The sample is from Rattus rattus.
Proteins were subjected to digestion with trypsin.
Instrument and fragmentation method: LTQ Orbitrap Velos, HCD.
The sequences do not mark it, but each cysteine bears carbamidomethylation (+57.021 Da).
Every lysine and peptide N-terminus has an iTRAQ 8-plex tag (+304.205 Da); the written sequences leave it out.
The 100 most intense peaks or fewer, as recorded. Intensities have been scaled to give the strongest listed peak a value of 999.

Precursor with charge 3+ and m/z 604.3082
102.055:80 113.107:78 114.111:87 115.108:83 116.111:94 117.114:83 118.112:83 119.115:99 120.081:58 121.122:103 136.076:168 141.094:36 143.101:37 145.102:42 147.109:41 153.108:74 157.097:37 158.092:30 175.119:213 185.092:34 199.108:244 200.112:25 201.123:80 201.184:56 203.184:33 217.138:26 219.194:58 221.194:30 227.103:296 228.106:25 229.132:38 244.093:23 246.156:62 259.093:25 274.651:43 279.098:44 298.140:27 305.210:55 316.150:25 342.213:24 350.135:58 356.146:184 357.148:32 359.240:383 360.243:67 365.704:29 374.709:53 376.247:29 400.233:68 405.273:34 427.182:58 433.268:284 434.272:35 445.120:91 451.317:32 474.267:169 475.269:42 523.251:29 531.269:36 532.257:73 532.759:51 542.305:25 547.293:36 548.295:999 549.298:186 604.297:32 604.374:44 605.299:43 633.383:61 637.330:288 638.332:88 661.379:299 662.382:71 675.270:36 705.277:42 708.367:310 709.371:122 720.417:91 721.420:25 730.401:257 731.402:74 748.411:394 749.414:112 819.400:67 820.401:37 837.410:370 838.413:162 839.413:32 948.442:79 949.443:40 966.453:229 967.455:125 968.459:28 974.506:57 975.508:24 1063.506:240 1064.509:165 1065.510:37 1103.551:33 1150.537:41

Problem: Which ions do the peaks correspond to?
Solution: imm. E (102.06), reporter (113.11), reporter (114.11), reporter (115.11), reporter (116.11), reporter (117.11), reporter (118.11), reporter (119.12), reporter (121.12), imm. Y (136.08), SP-CO internal (157.10), y1-NH3 (158.09), y1 (175.12), SP internal (185.09), PE-CO internal (199.11), PE-CO internal iso1 (200.11), LS internal (201.12), PE internal (227.10), PE internal iso1 (228.11), y2-NH3 (229.13), y2 (246.16), EE internal (259.09), YD internal (279.10), DLS-H2O internal (298.14), cleaved tag (305.21), DLS internal (316.15), y3-NH3 (342.21), AYD internal (350.14), PEE internal (356.15), PEE internal iso1 (357.15), y3 (359.24), y3 iso1 (360.24), a1 (405.27), PEEA internal (427.18), b1 (433.27), b1 iso1 (434.27), y4 (474.27), y4 iso1 (475.27), y9-H2O++ (523.25), b2-NH3 (531.27), y9++ (532.26), y9++ iso1 (532.76), b2 (548.30), b2 iso1 (549.30), a3 (633.38), y5 (637.33), y5 iso1 (638.33), b3 (661.38), b3 iso1 (662.38), PEEAYD internal (705.28), y6 (708.37), y6 iso1 (709.37), a4 (720.42), a4 iso1 (721.42), b4-H2O (730.40), b4-H2O iso1 (731.40), b4 (748.41), b4 iso1 (749.41), y7-H2O (819.40), y7-H2O iso1 (820.40), y7 (837.41), y7 iso1 (838.41), y7 iso2 (839.41), y8-H2O (948.44), y8-H2O iso1 (949.44), y8 (966.45), y8 iso1 (967.46), y8 iso2 (968.46), b6 (974.51), b6 iso1 (975.51), y9 (1063.51), y9 iso1 (1064.51), y9 iso2 (1065.51), b7 (1103.55), y10 (1150.54)

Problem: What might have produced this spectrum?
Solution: QDLSPEEAYDLAR
P(correct): 0.99

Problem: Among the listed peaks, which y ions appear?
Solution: y1, y2, y3, y4, y5, y6, y7, y8, y9 and y10.

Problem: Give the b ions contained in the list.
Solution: b1, b2, b3, b4, b6 and b7.

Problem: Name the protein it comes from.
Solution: Proteasome subunit beta type-8 (Psmb8, P28064, Rattus norvegicus), residues 217 to 229.

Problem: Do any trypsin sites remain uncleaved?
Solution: The peptide contains none.